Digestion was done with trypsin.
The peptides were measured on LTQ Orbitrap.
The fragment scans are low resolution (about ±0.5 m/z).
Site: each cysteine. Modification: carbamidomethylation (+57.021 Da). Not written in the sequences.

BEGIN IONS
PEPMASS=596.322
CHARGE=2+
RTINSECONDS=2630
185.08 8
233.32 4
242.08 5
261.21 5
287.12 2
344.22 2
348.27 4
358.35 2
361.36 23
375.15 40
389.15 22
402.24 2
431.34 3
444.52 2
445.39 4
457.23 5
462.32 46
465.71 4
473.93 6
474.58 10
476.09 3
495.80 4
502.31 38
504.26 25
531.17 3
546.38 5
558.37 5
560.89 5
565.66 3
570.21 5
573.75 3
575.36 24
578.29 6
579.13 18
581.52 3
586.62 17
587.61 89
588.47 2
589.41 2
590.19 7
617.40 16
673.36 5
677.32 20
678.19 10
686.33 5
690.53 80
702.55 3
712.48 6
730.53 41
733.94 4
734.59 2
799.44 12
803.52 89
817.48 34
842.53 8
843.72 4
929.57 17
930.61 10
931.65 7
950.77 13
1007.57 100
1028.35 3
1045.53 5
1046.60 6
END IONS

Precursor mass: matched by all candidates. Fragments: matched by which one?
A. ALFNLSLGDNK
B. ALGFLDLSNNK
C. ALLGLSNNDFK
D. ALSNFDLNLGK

ALGFLDLSNNK, candidate B.

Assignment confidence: 0.99
Marked peaks:
185.08  b2
242.08  b3
261.21  y2
361.36  a4
375.15  y3
389.15  b4
402.24  y7^2
462.32  y4
502.31  b5
504.26  y9^2
558.37  y5-NH3
560.89  y10^2
575.36  y5
587.61  prec-H2O^2
617.40  b6
673.36  y6-NH3
690.53  y6
712.48  b7-H2O
730.53  b7
799.44  b8-H2O
803.52  y7
817.48  b8
1007.57  y9
1045.53  b10